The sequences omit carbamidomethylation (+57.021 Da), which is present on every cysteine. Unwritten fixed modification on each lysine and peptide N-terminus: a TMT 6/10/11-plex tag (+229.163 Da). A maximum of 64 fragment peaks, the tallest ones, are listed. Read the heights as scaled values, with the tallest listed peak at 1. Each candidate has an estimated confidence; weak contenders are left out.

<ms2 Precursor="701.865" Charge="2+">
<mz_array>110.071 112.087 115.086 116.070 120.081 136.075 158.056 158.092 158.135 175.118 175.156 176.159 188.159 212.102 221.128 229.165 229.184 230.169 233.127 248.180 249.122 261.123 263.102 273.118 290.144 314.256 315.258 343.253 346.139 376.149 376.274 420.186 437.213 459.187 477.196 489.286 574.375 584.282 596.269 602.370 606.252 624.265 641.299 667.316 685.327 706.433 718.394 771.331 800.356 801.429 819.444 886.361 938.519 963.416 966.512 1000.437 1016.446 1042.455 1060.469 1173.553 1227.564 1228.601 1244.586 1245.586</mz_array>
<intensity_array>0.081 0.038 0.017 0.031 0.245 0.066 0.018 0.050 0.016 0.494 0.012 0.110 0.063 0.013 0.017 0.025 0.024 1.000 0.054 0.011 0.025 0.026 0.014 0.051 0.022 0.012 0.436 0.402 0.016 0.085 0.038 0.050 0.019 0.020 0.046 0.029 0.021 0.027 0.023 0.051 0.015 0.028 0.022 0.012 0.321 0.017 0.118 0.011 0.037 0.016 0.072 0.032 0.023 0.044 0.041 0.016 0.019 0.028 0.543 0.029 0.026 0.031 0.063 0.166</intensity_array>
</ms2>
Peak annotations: 112.087 = imm R-NH3, 120.081 = imm F, 136.075 = imm Y, 158.092 = y1-NH3, 175.118 = y1, 221.128 = int TF-CO, 230.169 = whole tag, 233.127 = int PY-CO, 249.122 = int TF, 261.123 = int PY, 263.102 = int FD, 273.118 = y2-NH3, 290.144 = y2, 315.258 = a1, 343.253 = b1, 376.149 = int PYD, 420.186 = y3-NH3, 437.213 = y3, 477.196 = int PYDT, 584.282 = y4, 624.265 = int PYDTF, 667.316 = y5-H2O, 685.327 = y5, 718.394 = b4, 771.331 = int PYDTFF, 800.356 = y6, 801.429 = b5-H2O, 819.444 = b5, 938.519 = a6, 963.416 = y7, 966.512 = b6, 1042.455 = y8-H2O, 1060.469 = y8, 1228.601 = b8
Sequences that fit:
  IPYDTFFDR [0.99]
PTMs: only the fixed ones | Formula: C64[13C]4H96N13[15N]O18 | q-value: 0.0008

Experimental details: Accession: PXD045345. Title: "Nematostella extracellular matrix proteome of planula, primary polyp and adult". This one is from Nematostella vectensis. Sample details: material: decellularized mesoglea (extracellular matrix). Digested with trypsin. Note that the instrument was Q Exactive.